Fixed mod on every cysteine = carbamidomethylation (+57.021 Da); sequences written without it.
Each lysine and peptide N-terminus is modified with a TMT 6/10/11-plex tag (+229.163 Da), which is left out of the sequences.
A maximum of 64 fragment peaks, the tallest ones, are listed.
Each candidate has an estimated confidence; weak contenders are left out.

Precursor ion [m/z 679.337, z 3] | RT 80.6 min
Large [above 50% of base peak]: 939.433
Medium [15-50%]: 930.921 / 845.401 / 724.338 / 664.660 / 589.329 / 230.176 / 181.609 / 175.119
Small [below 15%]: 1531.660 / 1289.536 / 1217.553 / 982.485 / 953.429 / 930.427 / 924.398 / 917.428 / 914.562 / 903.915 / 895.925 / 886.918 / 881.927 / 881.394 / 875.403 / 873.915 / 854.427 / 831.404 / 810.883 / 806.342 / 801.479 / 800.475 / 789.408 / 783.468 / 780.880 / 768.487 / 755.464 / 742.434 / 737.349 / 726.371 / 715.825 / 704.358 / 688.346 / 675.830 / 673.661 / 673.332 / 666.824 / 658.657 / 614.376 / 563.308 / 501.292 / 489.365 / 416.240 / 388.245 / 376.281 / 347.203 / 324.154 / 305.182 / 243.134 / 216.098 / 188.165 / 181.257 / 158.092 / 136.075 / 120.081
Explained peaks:
y1: 175.119
y3: 347.203
y5: 589.329
y12^2: 737.349
y13^2: 810.883
y14^2: 875.403
b2: 416.240
b3: 563.308
b4: 726.371
b5: 854.427
b6: 982.485
y1-NH3: 158.092
y8-NH3: 924.398
a2: 388.245
precursor-H2O^3: 673.332
precursor-NH3^3: 673.661
immonium F: 120.081
immonium Y: 136.075
ID: GEFYQQLTNDLETAR with a sodium ion in place of a proton (+21.982 Da); the site is not settled, 90%
From protein: 2-amino-3-ketobutyrate coenzyme A ligase (kbl, P0AB78)
Residues: 3-17

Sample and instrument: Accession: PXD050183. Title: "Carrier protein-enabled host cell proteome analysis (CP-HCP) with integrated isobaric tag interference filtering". The sample originates from Escherichia coli. Sample details: strain: DH5-alpha; material: cell lysate digest; medium: LB broth. Digest: trypsin. Instrument: Orbitrap Fusion; fragmentation: HCD.